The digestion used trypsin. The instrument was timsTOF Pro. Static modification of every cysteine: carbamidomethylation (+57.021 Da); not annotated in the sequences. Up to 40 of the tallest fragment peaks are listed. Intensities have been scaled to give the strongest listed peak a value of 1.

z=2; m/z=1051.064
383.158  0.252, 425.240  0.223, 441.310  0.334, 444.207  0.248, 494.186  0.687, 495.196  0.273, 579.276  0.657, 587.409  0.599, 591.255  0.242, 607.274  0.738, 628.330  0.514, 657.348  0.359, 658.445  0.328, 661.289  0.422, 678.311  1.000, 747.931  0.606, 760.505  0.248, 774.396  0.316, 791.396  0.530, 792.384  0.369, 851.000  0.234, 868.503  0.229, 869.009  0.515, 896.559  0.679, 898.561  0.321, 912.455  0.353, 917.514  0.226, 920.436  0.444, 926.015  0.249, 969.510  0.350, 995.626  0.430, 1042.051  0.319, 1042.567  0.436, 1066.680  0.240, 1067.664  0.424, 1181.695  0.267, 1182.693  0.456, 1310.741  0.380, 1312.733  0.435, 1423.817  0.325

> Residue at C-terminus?
Lysine (K)

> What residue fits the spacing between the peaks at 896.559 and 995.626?
The gap is 99.067, which matches valine (V), residue mass 99.068.

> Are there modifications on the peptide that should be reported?
Negative.

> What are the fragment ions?
587.409 [y5]; 658.445 [y6 +A]; 896.559 [y8 +HT]; 995.626 [y9 +V]; 1181.695 [y11 +DA]; 1310.741 [y12 +E]; 1423.817 [y13 +L]; 747.931 [y14++ +A]; 868.503 [y16++ +QL]; 926.015 [y17++ +D]; 494.186 [b4]; 607.274 [b5 +L]; 678.311 [b6 +A]; 791.396 [b7 +L]; 920.436 [b8 +E]; 917.514 [y17-NH3++]; 661.289 [b6-NH3]; 912.455 [b17-H2O++]; 579.276 [a5]; 1042.051 [parent-H2O++]; 441.310 [internal ILTL]; 444.207 [internal SDQL]

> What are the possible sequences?
YSDQLALEDAVHTAILTLK
Confidence in the match: 99%
Competing matches: none close

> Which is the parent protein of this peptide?
Proteasome subunit alpha type-2 (EDS130_LOCUS3638, A0A813R3S1, Adineta ricciae), residues 251 to 269; it is shared, with other genes numbering 8.